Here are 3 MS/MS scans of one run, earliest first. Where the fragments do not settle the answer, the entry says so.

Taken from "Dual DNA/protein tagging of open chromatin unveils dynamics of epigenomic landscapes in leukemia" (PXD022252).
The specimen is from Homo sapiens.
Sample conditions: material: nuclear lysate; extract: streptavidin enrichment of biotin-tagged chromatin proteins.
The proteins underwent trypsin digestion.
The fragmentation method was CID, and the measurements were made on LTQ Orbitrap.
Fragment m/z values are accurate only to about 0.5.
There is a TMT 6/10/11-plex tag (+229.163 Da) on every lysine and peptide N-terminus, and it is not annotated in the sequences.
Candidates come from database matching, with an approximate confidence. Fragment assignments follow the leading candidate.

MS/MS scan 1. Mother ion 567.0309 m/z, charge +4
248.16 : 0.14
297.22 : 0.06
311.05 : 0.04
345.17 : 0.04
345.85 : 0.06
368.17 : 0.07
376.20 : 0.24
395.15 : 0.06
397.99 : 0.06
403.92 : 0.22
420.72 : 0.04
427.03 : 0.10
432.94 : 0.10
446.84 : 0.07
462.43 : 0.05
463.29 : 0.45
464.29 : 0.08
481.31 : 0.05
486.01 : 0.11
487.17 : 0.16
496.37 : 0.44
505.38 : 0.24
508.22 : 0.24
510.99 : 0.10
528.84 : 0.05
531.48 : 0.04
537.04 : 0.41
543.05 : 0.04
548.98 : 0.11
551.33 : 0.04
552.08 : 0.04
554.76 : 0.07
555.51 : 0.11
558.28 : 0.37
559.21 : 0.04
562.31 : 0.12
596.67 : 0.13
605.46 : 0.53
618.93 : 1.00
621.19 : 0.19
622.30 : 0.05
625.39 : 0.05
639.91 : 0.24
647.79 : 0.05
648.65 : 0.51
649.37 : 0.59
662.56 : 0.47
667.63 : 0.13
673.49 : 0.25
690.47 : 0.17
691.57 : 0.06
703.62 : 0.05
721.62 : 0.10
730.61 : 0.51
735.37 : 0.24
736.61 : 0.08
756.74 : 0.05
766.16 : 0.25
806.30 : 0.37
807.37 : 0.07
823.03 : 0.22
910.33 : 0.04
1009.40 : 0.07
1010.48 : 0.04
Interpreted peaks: nothing assigned
Candidate: unassigned

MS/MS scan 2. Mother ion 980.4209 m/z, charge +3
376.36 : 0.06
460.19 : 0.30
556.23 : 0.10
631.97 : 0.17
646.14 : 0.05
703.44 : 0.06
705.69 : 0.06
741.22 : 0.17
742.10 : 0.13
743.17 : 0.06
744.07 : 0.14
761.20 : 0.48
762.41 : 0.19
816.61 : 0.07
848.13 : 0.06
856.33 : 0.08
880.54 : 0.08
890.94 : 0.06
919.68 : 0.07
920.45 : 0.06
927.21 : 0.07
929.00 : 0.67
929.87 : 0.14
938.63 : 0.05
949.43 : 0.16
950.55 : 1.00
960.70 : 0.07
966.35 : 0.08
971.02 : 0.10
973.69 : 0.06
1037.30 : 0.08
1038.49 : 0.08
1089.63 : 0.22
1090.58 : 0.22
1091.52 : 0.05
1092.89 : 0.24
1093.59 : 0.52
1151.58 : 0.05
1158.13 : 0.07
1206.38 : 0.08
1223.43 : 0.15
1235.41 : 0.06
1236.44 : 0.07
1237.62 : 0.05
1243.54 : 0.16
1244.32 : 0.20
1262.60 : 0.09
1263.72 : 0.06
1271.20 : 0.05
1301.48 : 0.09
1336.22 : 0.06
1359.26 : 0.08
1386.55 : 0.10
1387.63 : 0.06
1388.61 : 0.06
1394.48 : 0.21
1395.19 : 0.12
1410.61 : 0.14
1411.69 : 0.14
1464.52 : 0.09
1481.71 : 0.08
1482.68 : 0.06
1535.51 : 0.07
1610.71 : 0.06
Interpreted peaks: nothing assigned
Candidate: unassigned

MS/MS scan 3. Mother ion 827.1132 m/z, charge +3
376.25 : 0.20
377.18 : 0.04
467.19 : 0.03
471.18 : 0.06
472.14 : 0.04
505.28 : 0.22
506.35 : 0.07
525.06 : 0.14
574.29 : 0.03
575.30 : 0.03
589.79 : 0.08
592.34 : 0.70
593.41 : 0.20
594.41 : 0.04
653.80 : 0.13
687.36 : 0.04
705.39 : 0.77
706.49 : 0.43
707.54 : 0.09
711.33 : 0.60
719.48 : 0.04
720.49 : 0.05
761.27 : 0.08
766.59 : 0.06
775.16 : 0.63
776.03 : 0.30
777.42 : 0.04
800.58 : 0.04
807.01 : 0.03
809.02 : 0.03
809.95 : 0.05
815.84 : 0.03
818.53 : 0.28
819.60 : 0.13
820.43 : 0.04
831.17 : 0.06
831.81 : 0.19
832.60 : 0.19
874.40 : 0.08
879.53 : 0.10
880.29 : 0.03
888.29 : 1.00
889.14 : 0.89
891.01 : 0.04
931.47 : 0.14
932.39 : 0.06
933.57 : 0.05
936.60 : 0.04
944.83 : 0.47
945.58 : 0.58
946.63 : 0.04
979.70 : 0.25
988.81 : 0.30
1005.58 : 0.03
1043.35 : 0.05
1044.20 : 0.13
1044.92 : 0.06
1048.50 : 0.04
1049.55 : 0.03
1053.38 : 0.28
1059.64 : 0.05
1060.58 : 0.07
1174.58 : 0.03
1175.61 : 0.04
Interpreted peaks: nothing assigned
Candidate: no confident match